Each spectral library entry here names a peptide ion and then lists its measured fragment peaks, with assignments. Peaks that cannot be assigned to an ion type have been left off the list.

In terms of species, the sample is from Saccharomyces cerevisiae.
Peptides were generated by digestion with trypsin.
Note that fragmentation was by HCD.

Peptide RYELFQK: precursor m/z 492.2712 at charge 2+
129.103 [1000] y1-18
120.081 [896] immonium F
136.076 [661] immonium Y
147.113 [569] y1
130.087 [547] y1-17
562.304 [329] b4
101.072 [325] immonium Q
709.372 [159] b5
Posterior probability: 95%

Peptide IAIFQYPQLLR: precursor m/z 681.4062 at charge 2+
1064.593 [1000] y8
120.081 [862] immonium F
626.396 [834] y5
185.130 [774] b2
789.469 [771] y6
917.531 [651] y7
136.077 [418] immonium Y
175.120 [343] y1
1177.685 [271] y9
157.135 [245] a2
298.215 [240] b3
199.182 [218] int LL-28
276.136 [200] int FQ
101.072 [179] immonium Q
227.176 [151] int LL
Posterior probability: 99%

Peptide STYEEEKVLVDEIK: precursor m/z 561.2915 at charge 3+
136.076 [1000] immonium Y
129.103 [160] y1-18
147.113 [127] y1
161.092 [120] a2
747.396 [78] y12(2+)
716.429 [75] y6
189.088 [62] b2
260.198 [60] y2
815.496 [60] y7
130.087 [58] y1-17
293.116 [46] int YE
603.336 [44] y5
265.120 [42] int TY
237.126 [40] int TY-28
504.269 [39] y4
665.865 [37] y11(2+)
Posterior probability: 99%

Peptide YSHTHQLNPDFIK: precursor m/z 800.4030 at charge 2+
147.114 [1000] y1
981.455 [979] b8
597.272 [969] b10(2+)
619.349 [841] y5
1111.596 [799] y9
110.072 [736] immonium H
491.233 [712] b8(2+)
260.199 [597] y2
129.103 [517] y1-18
1212.641 [503] y10
867.412 [491] b7
407.266 [476] y3
754.326 [461] b6
846.474 [442] y7
733.392 [424] y6
974.531 [409] y8
360.156 [405] int PDF
213.088 [401] int PD
120.081 [396] immonium F
130.087 [392] y1-17
675.355 [390] y11(2+)
388.163 [380] b3
1193.546 [378] b10
791.403 [344] prec-18(2+)
370.151 [333] b3-18
489.210 [332] b4
239.115 [318] int HT
666.345 [285] y11-18(2+)
626.275 [276] b5
670.811 [237] b11(2+)
588.268 [234] b10-18(2+)
719.371 [216] y12(2+) isotope
718.872 [212] y12(2+)
471.203 [211] b4-18
964.444 [205] b8-17
Posterior probability: 99%

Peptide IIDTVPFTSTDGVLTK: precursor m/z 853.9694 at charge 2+
1165.614 [1000] y11
199.182 [216] a2
425.239 [216] b4-18
227.176 [171] b2
443.252 [149] b4
312.157 [138] int IDT-18
517.340 [123] y5
129.103 [108] y1-18
298.141 [91] int DTV-18
921.496 [85] y9
342.204 [83] b3
120.082 [80] immonium F
217.084 [78] int DT
147.114 [74] y1
1147.604 [74] y11-18
316.153 [73] int DTV
429.238 [69] int IDTV
524.311 [56] b5-18
330.168 [55] int IDT
1068.569 [44] y10
Posterior probability: 99%